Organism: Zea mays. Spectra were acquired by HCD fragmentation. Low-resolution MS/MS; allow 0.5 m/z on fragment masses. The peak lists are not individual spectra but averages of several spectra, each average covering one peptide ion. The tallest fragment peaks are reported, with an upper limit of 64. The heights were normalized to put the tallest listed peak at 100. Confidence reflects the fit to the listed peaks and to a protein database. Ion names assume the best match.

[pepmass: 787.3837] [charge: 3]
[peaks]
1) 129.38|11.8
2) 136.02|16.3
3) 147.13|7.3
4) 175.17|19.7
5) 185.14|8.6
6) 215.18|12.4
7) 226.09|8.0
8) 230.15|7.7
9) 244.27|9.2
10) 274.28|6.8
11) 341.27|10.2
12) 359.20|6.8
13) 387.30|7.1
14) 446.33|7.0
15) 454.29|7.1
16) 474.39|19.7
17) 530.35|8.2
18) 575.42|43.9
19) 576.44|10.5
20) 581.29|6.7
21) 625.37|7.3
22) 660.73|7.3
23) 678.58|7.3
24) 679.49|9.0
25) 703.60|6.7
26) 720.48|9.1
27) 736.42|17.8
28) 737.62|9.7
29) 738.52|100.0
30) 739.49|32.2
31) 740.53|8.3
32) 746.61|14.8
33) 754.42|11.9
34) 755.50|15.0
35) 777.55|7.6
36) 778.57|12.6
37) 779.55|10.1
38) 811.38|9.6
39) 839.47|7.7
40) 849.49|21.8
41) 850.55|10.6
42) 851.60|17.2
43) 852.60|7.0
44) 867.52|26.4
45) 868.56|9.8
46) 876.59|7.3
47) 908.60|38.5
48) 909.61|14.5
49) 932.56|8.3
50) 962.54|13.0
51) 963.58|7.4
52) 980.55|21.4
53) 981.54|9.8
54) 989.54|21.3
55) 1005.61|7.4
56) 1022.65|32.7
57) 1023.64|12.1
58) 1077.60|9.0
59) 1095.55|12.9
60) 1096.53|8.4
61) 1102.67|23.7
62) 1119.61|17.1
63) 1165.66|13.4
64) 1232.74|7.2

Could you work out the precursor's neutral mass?
2359.129 Da [(m/z − 1.00728) × 3].

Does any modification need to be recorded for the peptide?
The answer is no.

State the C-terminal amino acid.
R = arginine.

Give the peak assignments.
175.17 y1+ +R
274.28 y2+ +V
474.39 y4+ +SL
575.42 y5+ +T
738.52 y6+ +Y
851.60 y7+ +L
908.60 y8+ +G
1022.65 y9+ +N
754.42 b7+
867.52 b8+ +L
980.55 b9+ +I
1095.55 b10+ +D
755.50 b14++
720.48 y6-H2O+
1005.61 y9-NH3+
736.42 b7-H2O+
849.49 b8-H2O+
962.54 b9-H2O+
1077.60 b10-H2O+
746.61 b14-H2O++
215.18 a2+
359.20 a4+
839.47 a8+
136.02 imm. Y
737.62 b7-H2O+ M+1
739.49 y6+ M+1
850.55 b8-H2O+ M+1
868.56 b8+ M+1
909.61 y8+ M+1
963.58 b9-H2O+ M+1
981.54 b9+ M+1
1023.64 y9+ M+1
1096.53 b10+ M+1

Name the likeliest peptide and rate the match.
{"ELGSHDDLIDNENGLYTSLVR": "confident"}

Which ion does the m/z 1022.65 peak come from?
That peak, m/z 1022.65, is y9+: the last 9 residues (NGLYTSLVR), charge 1+.

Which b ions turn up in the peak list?
b7, b8, b9, b10 and b14.

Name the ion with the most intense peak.
Peak m/z 738.52 -> y6+: the last 6 residues (YTSLVR), charge 1+.

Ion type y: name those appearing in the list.
y1, y2, y4, y5, y6, y7, y8 and y9.